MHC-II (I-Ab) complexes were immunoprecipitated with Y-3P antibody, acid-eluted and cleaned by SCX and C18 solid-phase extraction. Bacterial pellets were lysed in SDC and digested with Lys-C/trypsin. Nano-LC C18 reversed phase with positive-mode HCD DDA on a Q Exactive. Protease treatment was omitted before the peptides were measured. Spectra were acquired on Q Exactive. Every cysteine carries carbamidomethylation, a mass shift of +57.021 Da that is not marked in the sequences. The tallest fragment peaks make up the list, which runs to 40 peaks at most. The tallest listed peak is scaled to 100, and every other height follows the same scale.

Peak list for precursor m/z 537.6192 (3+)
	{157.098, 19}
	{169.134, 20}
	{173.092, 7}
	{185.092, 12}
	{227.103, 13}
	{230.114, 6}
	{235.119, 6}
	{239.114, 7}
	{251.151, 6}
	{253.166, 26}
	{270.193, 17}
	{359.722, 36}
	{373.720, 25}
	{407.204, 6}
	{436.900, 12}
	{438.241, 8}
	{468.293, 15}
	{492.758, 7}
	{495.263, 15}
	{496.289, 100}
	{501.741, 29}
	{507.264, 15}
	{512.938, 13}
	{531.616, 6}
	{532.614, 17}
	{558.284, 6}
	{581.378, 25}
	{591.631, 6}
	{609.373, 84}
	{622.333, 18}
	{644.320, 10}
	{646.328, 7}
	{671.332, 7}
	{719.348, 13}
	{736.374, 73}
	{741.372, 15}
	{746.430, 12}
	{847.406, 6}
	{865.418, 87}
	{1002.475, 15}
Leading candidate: IRPEIHENYRING
Confidence in the match: secure, 99%
Mods: none
Formula: C70H111N23O21
Organism: Mus musculus
Residues the ladder does not order: I1-R2, P3-E4, Y9-G13
Peak labels:
- int(PE), 227.103
- int(IH), 251.151
- b2-NH3, 253.166
- b2, 270.193
- b6^2, 373.720
- b7^2, 438.241
- a4, 468.293
- b8^2, 495.263
- b4, 496.289
- y8^2, 501.741
- parent-H2O^3, 531.616
- y9^2, 558.284
- a5, 581.378
- b5, 609.373
- y5, 622.333
- b10-NH3^2, 646.328
- y11^2, 671.332
- y6-NH3, 719.348
- y6, 736.374
- b6, 746.430
- y7-H2O, 847.406
- y7, 865.418
- y8, 1002.475